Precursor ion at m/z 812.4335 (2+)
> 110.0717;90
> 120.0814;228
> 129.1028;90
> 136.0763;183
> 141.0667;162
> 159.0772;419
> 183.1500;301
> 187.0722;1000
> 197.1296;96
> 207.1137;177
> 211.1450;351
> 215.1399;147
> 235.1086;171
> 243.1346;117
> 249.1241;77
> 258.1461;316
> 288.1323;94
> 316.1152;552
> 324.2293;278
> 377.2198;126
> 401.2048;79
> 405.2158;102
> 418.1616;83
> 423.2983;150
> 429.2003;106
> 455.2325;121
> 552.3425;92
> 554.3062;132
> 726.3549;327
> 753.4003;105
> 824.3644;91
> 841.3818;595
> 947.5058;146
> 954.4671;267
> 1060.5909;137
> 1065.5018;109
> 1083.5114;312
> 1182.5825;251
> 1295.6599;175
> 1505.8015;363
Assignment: AYESILSEIESLAAK
Match probability: 60%
Measured neutral mass: 1622.852 Da
Fragment assignments: 947.5058 [y9], 1060.5909 [y10], 235.1086 [b2], 129.1028 [y1-H2O], 207.1137 [a2], 136.0763 [immonium Y]

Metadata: Proteins were digested with trypsin. Peptide fragmentation: HCD.